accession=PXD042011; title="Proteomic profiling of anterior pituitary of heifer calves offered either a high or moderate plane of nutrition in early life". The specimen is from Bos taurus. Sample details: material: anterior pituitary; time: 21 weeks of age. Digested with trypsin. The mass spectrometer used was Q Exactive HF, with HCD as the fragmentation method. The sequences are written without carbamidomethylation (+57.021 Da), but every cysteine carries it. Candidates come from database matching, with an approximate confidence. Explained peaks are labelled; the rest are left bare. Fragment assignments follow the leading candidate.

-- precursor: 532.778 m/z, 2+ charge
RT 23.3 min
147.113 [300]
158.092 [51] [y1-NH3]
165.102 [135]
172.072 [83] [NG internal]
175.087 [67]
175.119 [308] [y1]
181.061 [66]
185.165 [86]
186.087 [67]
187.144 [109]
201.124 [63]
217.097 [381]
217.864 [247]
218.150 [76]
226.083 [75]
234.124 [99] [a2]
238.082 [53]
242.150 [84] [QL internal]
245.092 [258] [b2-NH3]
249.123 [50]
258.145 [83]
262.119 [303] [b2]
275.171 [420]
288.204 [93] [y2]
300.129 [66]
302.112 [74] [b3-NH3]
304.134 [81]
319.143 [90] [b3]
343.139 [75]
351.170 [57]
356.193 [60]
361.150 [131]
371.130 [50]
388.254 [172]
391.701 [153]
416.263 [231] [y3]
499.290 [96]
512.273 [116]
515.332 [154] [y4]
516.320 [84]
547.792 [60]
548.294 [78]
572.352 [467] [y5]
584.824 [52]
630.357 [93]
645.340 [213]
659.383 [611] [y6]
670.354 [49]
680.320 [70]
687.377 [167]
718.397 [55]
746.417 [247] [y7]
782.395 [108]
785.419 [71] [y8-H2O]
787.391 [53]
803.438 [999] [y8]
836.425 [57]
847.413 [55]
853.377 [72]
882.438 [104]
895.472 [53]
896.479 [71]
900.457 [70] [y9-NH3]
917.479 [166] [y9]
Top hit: FNGSSGVQLR
P(correct): 99%
Runners-up: none close
Monoisotopic mass: 1063.5411 Da; Matched intensity: 48%; Backbone bonds with an ion: 9 of 9; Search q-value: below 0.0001; Stretches of unproven order: none